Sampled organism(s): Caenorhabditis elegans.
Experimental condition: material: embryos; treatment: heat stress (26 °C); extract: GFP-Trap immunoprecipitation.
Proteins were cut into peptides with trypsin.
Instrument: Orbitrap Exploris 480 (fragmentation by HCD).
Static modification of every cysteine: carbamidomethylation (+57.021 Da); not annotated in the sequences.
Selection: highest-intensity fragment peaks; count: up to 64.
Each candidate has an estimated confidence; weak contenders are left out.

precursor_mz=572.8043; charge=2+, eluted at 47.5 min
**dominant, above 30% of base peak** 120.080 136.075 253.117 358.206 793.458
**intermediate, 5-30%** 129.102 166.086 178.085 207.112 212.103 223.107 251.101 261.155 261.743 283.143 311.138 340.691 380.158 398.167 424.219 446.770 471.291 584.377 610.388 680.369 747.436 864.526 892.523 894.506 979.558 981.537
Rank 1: YSFYLIPNK
Assignment confidence: 0.99
Molecular formula: C57H81N11O14
Mass error: -2.1 ppm
Explained intensity: 69%
Cleavages seen: 7 of 8
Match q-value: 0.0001
From protein: DUF3453 domain-containing protein (symk-1, O16929)
Position in protein: 99-107
Species: Caenorhabditis elegans
Observed mass: 1143.594 Da
Residues the ladder does not order: N8-K9
Peak assignments: y3 at 358.206, immonium Y at 136.075, immonium F at 120.080, a2 at 223.107, y6 at 747.436, b2 at 251.101, y1-H2O at 129.102, y5 at 584.377, b3-H2O at 380.158, int FY at 311.138, y8 at 981.537, y4 at 471.291, int FY-CO at 283.143, y7 at 894.506, b3 at 398.167, int PN at 212.103, y2 at 261.155, int FYL at 424.219